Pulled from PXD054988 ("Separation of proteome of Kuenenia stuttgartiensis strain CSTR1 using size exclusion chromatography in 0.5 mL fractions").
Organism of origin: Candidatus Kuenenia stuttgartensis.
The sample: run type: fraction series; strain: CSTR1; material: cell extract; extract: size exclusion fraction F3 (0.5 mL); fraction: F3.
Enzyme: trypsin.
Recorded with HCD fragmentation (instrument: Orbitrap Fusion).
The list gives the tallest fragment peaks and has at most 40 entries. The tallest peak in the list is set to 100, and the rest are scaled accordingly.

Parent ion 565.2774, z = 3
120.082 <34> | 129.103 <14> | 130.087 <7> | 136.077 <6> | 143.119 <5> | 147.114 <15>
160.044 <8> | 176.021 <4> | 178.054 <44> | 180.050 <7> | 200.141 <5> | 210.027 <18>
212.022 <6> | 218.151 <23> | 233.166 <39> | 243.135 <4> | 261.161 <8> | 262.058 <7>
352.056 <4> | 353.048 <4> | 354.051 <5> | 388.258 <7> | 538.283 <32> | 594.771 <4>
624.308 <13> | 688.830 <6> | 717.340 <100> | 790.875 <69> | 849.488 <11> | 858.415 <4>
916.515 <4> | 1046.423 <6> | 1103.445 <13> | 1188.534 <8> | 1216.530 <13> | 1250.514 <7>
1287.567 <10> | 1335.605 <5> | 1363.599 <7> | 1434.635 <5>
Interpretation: IFGEGDWRESEGIAK
Estimated probability: 99%
Modified residues: none | Formula: C75H112N20O25 | Mass error: -0.2 ppm | Share of listed intensity explained: 65% | Bond coverage: 9 of 14 | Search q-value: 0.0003 | From protein: 50S ribosomal protein L17 (rplQ, Q1Q167) | Residues whose order the peaks leave open: G5-D6, W7-E11
Peak assignments:
imm. F	120.082
y1-18	129.103
y1-17	130.087
y1	147.114
y2-18	200.141
y2	218.151
a2	233.166
b2	261.161
y4	388.258
y9^2+	538.283
y11^2+	624.308
y12^2+	688.830
y13^2+	717.340
y14^2+	790.875
a12	1335.605
b12	1363.599